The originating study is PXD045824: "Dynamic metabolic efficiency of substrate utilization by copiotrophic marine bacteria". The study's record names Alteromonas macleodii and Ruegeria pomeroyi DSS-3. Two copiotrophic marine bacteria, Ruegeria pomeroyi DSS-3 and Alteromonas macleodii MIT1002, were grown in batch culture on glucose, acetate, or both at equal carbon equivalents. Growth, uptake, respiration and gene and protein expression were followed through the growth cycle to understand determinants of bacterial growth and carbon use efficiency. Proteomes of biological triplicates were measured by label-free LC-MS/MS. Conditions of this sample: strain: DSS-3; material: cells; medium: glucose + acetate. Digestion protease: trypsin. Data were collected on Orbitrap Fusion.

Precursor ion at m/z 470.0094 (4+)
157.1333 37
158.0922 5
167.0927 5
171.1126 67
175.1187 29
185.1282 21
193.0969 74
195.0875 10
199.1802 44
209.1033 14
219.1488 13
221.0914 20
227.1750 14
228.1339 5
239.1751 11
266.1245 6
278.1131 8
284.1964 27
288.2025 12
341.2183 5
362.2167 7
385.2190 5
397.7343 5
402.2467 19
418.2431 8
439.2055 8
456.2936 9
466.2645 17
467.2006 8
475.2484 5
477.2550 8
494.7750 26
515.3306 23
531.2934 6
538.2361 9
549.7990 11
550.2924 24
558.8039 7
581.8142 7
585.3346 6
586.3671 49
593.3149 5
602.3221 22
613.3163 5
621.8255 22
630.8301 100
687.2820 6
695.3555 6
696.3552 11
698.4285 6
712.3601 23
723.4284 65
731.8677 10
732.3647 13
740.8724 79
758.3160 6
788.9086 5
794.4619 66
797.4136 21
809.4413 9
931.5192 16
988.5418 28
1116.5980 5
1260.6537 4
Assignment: VAILGYGSQGHAHALNLR
ID confidence: 99%
Alternative assignments: n/a
Mods: none
Molecular formula: C83H133N27O23
Monoisotopic mass: 1876.0068 Da
Cleavages seen: 17 of 17
Source protein: Ketol-acid reductoisomerase (NADP(+)) (ilvC, Q5LTP7)
Protein positions: 19-36
Taxon: Ruegeria pomeroyi
Measured neutral mass: 1876.008 Da
Annotated peaks: y_1+ (175.1187) | y_2+ (288.2025) | y_3+ (402.2467) | y_4+ (515.3306) | y_5+ (586.3671) | y_6+ (723.4284) | y_6++ (362.2167) | y_7+ (794.4619) | y_7++ (397.7343) | y_8+ (931.5192) | y_8++ (466.2645) | y_9+ (988.5418) | y_9++ (494.7750) | y_10+ (1116.5980) | y_10++ (558.8039) | y_11++ (602.3221) | y_12+ (1260.6537) | y_12++ (630.8301) | y_13++ (712.3601) | y_13+++ (475.2484) | y_14++ (740.8724) | y_15++ (797.4136) | y_17+++ (593.3149) | b_2+ (171.1126) | b_3+ (284.1964) | y_1-NH3+ (158.0922) | y_3-NH3+ (385.2190) | y_10-NH3++ (550.2924) | y_12-H2O++ (621.8255) | y_14-H2O++ (731.8677) | y_14-NH3++ (732.3647) | y_15-NH3++ (788.9086) | int. AI-CO (157.1333) | int. GH-CO (167.0927) | int. AI (185.1282) | int. GY-CO (193.0969) | int. GH (195.0875) | int. IL-CO (199.1802) | int. HA (209.1033) | int. GY (221.0914) | int. IL (227.1750) | int. LN (228.1339) | int. GHA (266.1245) | int. GYG (278.1131) | int. LNL (341.2183)